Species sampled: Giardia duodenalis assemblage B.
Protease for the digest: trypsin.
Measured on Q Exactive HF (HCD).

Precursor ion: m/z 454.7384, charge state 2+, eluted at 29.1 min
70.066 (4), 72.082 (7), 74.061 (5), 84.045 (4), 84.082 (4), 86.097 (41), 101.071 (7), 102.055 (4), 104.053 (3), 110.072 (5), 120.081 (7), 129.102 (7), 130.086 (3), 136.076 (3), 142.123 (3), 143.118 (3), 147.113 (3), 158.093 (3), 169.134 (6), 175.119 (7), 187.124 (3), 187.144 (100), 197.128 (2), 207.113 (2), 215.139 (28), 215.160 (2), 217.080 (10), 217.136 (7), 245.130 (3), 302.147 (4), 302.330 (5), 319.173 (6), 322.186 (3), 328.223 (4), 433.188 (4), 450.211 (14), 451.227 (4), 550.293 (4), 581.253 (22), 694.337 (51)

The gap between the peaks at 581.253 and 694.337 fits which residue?
The observed gap, 113.084, agrees with the residue mass of leucine or isoleucine (L/I), 113.084.

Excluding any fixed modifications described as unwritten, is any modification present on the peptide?
No, there is none to report.

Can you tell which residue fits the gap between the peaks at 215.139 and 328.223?
The separation is 113.084, consistent with leucine or isoleucine (L/I) at residue mass 113.084.

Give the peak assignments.
* 187.144 = a2
* 694.337 = y6
* 86.097 = immonium L/I
* 215.139 = b2
* 581.253 = y5
* 450.211 = y4
* 175.119 = y1
* 217.136 = int LM-CO
* 319.173 = y3
* 74.061 = a1
* 328.223 = b3
* 302.147 = y3-NH3
* 433.188 = y4-NH3
* 245.130 = int LM
* 158.093 = y1-NH3
* 104.053 = immonium M
* 197.128 = b2-H2O

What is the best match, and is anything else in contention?
TILMMGSR (prob. 99%)

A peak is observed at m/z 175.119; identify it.
Assignment for m/z 175.119: y1, i.e. the last residue (R), charge 1+.

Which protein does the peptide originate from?
Protein Translation Elongation factor 2 (EF-2) (QR46_1356, A0A132NX19), residues 484 to 491.